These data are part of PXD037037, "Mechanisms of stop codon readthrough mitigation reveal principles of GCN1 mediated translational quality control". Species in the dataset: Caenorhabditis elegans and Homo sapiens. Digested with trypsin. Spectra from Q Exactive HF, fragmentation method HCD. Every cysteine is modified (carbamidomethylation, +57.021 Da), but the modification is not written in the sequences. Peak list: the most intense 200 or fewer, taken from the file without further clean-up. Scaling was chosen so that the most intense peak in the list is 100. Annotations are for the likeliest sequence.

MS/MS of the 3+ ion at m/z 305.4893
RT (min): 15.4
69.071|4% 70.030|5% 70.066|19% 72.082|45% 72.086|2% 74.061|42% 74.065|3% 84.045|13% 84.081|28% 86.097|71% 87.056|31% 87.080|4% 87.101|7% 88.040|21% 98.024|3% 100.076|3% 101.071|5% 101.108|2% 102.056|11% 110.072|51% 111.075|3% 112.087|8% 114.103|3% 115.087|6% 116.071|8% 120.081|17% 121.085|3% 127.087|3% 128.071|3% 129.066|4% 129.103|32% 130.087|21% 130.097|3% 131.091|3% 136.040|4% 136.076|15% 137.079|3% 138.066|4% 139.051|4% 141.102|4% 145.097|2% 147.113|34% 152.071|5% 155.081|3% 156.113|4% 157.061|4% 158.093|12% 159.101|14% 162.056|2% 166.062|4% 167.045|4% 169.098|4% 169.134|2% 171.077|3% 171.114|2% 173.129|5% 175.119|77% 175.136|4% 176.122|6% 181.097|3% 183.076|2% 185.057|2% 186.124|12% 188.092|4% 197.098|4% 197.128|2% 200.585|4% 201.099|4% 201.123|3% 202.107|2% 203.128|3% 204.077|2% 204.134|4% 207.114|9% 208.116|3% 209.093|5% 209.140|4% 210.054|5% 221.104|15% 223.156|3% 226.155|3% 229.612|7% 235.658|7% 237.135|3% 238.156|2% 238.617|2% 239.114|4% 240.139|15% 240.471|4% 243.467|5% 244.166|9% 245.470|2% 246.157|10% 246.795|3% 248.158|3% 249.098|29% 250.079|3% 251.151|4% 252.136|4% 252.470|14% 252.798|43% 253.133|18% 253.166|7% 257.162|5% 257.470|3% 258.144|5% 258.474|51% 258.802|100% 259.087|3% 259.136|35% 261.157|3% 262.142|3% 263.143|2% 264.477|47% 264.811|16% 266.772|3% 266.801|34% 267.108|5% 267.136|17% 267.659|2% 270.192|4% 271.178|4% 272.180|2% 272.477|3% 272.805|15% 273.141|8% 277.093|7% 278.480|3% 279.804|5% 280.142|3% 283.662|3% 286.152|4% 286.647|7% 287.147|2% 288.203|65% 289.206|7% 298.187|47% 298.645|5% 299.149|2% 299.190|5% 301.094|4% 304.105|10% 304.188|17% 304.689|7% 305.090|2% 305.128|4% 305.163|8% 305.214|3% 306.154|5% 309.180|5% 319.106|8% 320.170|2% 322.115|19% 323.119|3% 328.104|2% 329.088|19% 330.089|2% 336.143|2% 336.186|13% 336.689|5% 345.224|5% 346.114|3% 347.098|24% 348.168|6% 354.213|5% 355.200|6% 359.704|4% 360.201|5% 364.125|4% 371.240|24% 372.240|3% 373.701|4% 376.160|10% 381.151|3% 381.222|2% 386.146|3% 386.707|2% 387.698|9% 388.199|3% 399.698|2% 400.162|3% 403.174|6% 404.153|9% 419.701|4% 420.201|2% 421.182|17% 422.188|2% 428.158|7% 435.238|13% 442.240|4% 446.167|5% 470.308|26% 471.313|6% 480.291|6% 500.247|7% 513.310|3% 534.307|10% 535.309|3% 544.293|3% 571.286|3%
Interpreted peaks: V immonium at 72.082, E-H2O immonium at 84.045, L/I immonium at 86.097, a1 at 87.056, L/I immonium isotope at 87.101, E immonium at 102.056, H immonium at 110.072, H immonium isotope at 111.075, R-NH3 immonium at 112.087, y1-NH3 at 158.093, y1 at 175.119, y1 isotope at 176.122, y4-CH4SO²⁺ at 235.658, y4²⁺ at 267.659, y2-H2O at 270.192, y2-NH3 at 271.178, y2 at 288.203, y2 isotope at 289.206, y5-CH4SO²⁺ at 304.188, y5-CH4SO²⁺ isotope at 304.689, y5²⁺ at 336.186, y5²⁺ isotope at 336.689, b3-NH3 at 364.125, y3-CH4SO at 371.240, y3-CH4SO isotope at 372.240, b3 at 381.151, y3 at 435.238, y4-CH4SO at 470.308, y4-CH4SO isotope at 471.313, y4 at 534.307, y4 isotope at 535.309
Likeliest peptide: NEHVM[+15.9949]IR
Reliability: secure, 99%
Alternatives: none found
Modifications: oxidation on M5; Elemental formula: C37H63N13O12S; Monoisotopic mass: 913.4440 Da; Error: +2.3 ppm; Backbone bonds with an ion: 5 of 6; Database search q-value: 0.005; Protein match: Eukaryotic translation initiation factor 5A-1 (iff-1, P34563); Organism: Caenorhabditis elegans; Stretches of unproven order: N1-E2